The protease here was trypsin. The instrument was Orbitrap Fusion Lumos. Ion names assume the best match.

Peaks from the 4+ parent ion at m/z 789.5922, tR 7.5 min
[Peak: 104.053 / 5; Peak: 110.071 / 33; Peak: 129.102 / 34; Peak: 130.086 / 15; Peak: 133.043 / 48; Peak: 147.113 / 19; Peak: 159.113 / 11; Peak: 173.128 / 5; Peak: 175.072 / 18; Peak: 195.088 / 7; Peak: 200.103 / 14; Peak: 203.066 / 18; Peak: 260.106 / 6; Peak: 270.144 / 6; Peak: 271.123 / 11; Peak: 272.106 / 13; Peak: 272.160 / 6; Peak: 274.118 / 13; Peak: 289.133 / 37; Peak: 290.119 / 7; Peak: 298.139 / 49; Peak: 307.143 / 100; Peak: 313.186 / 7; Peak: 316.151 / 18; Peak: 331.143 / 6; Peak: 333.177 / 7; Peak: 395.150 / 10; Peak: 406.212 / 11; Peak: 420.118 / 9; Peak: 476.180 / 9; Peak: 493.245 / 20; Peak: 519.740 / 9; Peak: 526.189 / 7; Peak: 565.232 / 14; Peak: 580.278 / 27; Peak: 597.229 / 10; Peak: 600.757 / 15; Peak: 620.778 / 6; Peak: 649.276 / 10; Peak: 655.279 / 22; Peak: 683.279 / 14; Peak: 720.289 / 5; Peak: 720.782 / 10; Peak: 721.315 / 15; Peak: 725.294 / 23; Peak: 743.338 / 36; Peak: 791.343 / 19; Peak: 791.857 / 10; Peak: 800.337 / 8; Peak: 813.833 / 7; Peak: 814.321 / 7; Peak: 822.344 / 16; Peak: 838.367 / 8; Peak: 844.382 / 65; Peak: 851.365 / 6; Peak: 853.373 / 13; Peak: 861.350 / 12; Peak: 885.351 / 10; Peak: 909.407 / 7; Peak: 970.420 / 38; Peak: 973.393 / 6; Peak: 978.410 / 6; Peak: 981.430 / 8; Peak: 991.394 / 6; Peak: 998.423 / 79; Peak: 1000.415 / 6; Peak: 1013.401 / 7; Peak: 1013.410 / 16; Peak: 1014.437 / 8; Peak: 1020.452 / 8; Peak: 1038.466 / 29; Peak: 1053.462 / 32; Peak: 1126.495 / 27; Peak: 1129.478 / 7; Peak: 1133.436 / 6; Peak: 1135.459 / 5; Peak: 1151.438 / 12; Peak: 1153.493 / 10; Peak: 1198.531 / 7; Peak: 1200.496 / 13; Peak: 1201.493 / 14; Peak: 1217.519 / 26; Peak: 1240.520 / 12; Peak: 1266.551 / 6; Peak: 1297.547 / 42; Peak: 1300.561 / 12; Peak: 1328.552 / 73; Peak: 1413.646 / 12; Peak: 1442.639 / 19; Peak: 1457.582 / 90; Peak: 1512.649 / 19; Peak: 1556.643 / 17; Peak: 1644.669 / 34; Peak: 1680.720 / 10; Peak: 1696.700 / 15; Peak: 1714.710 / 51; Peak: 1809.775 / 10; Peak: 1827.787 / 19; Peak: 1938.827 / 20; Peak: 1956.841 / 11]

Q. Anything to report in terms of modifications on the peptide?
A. Yes: carbamidomethylation on C4, carbamidomethylation on C7, carbamidomethylation on C16 and carbamidomethylation on C27.

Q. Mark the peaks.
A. {"y1": 147.11, "y2": 307.14, "y3": 406.21, "y4": 493.25, "y5": 580.28, "y6": 743.34, "y7": 844.38, "y8": 981.43, "y9": 1038.47, "y9 2+": 519.74, "y10": 1153.49, "y11": 1240.52, "y12": 1297.55, "y12 2+": 649.28, "y13": 1457.58, "y14": 1556.64, "y15 2+": 822.34, "y16": 1714.71, "y17": 1827.79, "y23 3+": 851.37, "b2": 203.07, "b3": 316.15, "b4": 476.18, "b7": 861.35, "b8": 998.42, "b9 2+": 565.23, "b10": 1200.50, "b10 2+": 600.76, "b11": 1328.55, "b12 2+": 721.32, "y1-H2O": 129.10, "y1-NH3": 130.09, "y2-H2O": 289.13, "y2-NH3": 290.12, "y9-H2O": 1020.45, "y13-H2O 2+": 720.29, "y13-NH3 2+": 720.78, "y15-NH3 2+": 813.83, "y16-H2O": 1696.70, "y17-H2O": 1809.78, "y18-NH3": 1938.83, "b3-H2O": 298.14, "b14-H2O 2+": 791.34, "a2": 175.07, "a8": 970.42, "a11": 1300.56, "internal GH": 195.09, "internal AQ": 200.10, "internal VC(cam)": 260.11, "internal LAS": 272.16, "internal AQL": 313.19, "internal MAQ": 331.14, "internal PC(cam)H": 395.15, "internal C(cam)GSD": 420.12, "internal PC(cam)HM": 526.19, "internal PC(cam)HMA": 597.23, "M immonium": 104.05, "H immonium": 110.07, "C(cam) immonium": 133.04, "b10 13C": 1201.49}

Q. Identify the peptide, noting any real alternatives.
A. DSIC(cam)KPC(cam)HMAQLASVC(cam)GSDGHTYSSVC(cam)K (99%)